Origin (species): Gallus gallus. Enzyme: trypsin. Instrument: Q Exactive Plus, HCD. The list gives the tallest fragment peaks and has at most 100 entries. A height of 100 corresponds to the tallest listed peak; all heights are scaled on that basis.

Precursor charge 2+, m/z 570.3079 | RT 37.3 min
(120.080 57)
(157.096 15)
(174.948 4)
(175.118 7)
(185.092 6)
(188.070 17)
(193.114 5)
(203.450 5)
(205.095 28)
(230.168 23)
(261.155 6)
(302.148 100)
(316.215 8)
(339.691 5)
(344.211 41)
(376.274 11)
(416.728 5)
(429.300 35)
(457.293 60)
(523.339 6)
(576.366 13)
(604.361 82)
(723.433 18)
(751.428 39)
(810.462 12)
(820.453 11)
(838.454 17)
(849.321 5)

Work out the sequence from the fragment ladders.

Precursor: m/z 570.3079; charge: 2+; neutral mass: 1138.601 Da.

Reading from the N-terminal end, the b series starts at a proton (1.007):
b1 344.211: +343.204 = N with the terminal +229.16
b2 457.293: +113.082 = L/I
b3 604.361: +147.068 = F
b4 751.428: +147.067 = F
b5 838.454: +87.026 = S
From the last b ion to the whole peptide (MH+ - H2O): 283.14 = possibly P + W

What the steps support is (tmt)-NLFFS[283.14 Da]; they leave the rest open. L = Leu or Ile.

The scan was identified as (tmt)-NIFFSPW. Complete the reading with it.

PW weighs 283.132, for the gap of 283.14.
Calculated mass 1138.601 Da; observed 1138.601 Da.

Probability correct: 99%
Ions assigned: imm. F 120.080, internal-SP-28 157.096, internal-SP 185.092, y1 205.095, whole tag 230.168, y2 302.148, a1 316.215, b1 344.211, a2 429.300, b2 457.293, a3 576.366, b3 604.361, a4 723.433, b4 751.428, a5 810.462, b5-18 820.453, b5 838.454